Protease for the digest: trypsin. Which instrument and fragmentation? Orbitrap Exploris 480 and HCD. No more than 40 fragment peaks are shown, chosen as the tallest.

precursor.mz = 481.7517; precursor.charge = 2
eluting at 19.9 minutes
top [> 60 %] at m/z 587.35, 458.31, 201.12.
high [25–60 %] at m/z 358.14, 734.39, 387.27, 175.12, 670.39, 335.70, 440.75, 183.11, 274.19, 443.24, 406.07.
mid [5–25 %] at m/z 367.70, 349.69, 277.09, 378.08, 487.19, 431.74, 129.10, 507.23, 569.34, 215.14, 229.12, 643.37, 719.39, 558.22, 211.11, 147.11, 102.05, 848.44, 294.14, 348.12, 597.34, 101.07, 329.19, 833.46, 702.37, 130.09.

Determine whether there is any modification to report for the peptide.
The answer is yes: oxidation on M3.

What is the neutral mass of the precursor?
It comes to 961.489 Da, via (m/z − 1.00728) × 2.

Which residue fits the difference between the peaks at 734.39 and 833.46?
A gap of 99.07 fits valine (V), residue mass 99.07.

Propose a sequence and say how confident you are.
EVM[Oxidation]EALVR
Conf.: 0.99

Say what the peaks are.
{"y1": 175.12, "y2": 274.19, "y3": 387.27, "y4": 458.31, "y5": 587.35, "y6": 734.39, "y6^2": 367.70, "y7": 833.46, "b2": 229.12, "y5-H2O": 569.34, "y6-CH4SO": 670.39, "y6-CH4SO^2": 335.70, "b2-H2O": 211.11, "b3-H2O": 358.14, "b4-H2O": 487.19, "b5-H2O": 558.22, "a1": 102.05, "a2": 201.12, "internal-M[Oxidation]E": 277.09, "internal-M[Oxidation]EA": 348.12}

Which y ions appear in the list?
y1, y2, y3, y4, y5, y6 and y7.

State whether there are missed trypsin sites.
None present.